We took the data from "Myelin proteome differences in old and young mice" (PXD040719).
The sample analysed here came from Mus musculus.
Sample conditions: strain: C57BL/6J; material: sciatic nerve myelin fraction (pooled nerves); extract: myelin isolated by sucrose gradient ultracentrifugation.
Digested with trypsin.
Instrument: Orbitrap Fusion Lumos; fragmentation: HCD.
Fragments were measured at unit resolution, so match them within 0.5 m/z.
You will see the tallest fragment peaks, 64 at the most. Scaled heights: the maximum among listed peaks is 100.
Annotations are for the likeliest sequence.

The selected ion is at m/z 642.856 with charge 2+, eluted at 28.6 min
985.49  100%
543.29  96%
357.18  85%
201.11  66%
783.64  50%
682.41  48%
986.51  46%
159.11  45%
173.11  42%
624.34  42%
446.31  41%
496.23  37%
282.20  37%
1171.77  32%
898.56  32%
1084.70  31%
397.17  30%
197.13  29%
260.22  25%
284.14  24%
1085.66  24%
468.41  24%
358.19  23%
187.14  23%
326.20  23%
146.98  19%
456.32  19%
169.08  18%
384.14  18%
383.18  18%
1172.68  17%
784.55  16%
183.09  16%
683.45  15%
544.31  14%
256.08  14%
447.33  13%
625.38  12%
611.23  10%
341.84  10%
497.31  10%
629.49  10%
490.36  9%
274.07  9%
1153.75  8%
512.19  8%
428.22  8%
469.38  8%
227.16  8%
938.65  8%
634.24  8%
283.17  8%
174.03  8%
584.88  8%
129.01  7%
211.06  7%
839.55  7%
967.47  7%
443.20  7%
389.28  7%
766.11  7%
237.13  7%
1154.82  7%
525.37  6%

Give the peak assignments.
y1 at 146.98, y2 at 260.22, y3 at 357.18, y4 at 456.32, y6 at 682.41, y6++ at 341.84, y7 at 783.64, y8 at 898.56, y9 at 985.49, y10 at 1084.70, y10++ at 543.29, y11 at 1171.77, b2 at 201.11, y1-H2O at 129.01, y9-H2O at 967.47, b2-H2O at 183.09, b3-H2O at 282.20, a2 at 173.11, y3 iso1 at 358.19, y6 iso1 at 683.45, y7 iso1 at 784.55, y9 iso1 at 986.51, y10 iso1 at 1085.66, y11 iso1 at 1172.68

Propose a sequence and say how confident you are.
ISVSDTPEVPIK
Match probability: 99%

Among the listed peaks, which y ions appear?
y1, y2, y3, y4, y6, y7, y8, y9, y10 and y11.